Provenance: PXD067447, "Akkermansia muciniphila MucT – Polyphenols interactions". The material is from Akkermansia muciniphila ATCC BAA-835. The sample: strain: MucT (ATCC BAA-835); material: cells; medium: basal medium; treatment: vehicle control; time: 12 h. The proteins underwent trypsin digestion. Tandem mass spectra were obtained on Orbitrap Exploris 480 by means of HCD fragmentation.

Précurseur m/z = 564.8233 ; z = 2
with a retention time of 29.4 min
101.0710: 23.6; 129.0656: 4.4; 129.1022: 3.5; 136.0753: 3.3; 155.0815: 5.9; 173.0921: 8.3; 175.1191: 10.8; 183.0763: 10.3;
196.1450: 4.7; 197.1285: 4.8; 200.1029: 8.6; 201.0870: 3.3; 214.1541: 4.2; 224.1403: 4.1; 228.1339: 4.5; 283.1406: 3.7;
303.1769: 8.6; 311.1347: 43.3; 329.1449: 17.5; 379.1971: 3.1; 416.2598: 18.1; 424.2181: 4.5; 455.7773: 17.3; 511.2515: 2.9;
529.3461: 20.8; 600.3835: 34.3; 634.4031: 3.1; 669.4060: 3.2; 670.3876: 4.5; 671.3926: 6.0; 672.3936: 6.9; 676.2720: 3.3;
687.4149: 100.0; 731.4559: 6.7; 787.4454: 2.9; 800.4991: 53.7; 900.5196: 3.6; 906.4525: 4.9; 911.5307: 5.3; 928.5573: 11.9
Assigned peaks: {"175.12": "y1 +R", "303.18": "y2 +Q", "416.26": "y3 +L", "529.35": "y4 +L", "600.38": "y5 +A", "687.41": "y6 +S", "800.50": "y7 +L", "928.56": "y8 +Q", "201.09": "b2 +EA", "329.14": "b3 +Q", "669.41": "y6-H2O", "670.39": "y6-NH3", "911.53": "y8-NH3", "455.78": "y8-H2O^2", "183.08": "b2-H2O", "311.13": "b3-H2O", "424.22": "b4-H2O", "511.25": "b5-H2O", "173.09": "a2", "200.10": "internal AQ", "101.07": "immonium Q"}
Rank 1: EAQLSALLQR - 0.99
Modifications: none | Theoretical neutral mass: 1127.6299 Da | Precursor error: +1.9 ppm | Matched intensity: 83% | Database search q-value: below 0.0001 | From protein: 4-hydroxy-tetrahydrodipicolinate synthase (dapA, B2UMF2) | Precursor neutral mass: 1127.632 Da | Stretches of unproven order: E1-A2